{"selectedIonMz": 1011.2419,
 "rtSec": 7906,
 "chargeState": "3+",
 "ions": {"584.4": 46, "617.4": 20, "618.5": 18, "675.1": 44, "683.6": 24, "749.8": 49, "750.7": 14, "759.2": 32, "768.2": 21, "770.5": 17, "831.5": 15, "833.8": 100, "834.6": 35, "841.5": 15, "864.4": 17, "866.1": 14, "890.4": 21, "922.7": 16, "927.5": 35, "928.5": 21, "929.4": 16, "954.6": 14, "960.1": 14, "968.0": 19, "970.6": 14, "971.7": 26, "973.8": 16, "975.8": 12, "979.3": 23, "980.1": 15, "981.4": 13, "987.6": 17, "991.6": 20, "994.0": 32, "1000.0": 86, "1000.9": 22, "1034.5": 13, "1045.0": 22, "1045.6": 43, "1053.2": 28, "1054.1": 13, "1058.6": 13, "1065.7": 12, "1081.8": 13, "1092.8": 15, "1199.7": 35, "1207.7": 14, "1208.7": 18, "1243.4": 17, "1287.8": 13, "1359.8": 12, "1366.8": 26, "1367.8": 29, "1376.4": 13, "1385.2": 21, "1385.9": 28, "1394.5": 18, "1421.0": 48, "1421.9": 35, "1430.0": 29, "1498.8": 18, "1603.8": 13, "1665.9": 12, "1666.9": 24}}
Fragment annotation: none made
Interpretation: no confident match
Neutral mass: 3030.704 Da

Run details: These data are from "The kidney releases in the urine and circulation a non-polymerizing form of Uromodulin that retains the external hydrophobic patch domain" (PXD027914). The specimen is from Homo sapiens. Sample details: method: Orbitrap Fusion Lumos, trypsin digest, CID. Enzyme used for proteolysis: trypsin. The technique used to fragment the peptides was CID. Fragment m/z values are accurate only to about 0.5.